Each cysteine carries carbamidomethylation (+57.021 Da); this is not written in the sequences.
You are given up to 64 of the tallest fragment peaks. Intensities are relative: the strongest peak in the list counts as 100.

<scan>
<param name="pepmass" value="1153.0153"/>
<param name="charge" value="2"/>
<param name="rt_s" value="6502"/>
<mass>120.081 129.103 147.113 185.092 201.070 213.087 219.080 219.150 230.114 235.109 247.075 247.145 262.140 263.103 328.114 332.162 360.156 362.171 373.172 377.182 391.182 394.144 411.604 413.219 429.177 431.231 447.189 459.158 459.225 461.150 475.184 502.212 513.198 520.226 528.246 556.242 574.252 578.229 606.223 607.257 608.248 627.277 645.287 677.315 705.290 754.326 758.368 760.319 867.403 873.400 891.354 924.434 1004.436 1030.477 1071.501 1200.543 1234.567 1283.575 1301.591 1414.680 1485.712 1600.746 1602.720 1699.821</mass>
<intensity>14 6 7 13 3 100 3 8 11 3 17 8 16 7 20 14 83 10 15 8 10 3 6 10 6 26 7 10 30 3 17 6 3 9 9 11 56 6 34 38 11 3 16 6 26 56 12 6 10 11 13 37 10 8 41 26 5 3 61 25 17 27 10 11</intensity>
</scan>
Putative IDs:
1. MDPDFVDALTEFGIFSEEDK (confident, 99%)
Formula: C103H149N21O37S
Error: +0.7 ppm
Bonds covered: 17 of 19
From protein: Protein adenylyltransferase FICD (FICD, Q9BVA6)
Residues: 135-154
Species: Homo sapiens
Measured neutral mass: 2304.016 Da
Residues whose order the peaks leave open: M1-D2, P3-D4
Interpreted peaks: 147.11 = y1 +K, 262.14 = y2 +D, 391.18 = y3 +E, 520.23 = y4 +E, 607.26 = y5 +S, 754.33 = y6 +F, 867.40 = y7 +I, 924.43 = y8 +G, 1071.50 = y9 +F, 1200.54 = y10 +E, 1301.59 = y11 +T, 1414.68 = y12 +L, 1485.71 = y13 +A, 1600.75 = y14 +D, 1699.82 = y15 +V, 247.08 = b2 +MD, 459.16 = b4 +PD, 606.22 = b5 +F, 705.29 = b6 +V, 891.35 = b8 +DA, 1004.44 = b9 +L, 129.10 = y1-H2O, 373.17 = y3-H2O, 502.21 = y4-H2O, 1283.58 = y11-H2O, 219.08 = a2, 578.23 = a5, 185.09 = int DP-CO, 213.09 = int DP, 219.15 = int FV-CO, 235.11 = int FS, 247.15 = int FV, 263.10 = int DF, 328.11 = int DPD, 360.16 = int PDF, 362.17 = int DFV, 459.23 = int PDFV, 461.15 = int SEED, 475.18 = int DPDF, 574.25 = int PDFVD, 645.29 = int PDFVDA, 120.08 = immonium F

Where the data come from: Sample from Homo sapiens. Sample conditions: method: LC-MS/MS Q Exactive. Enzyme: trypsin. Fragmentation by HCD.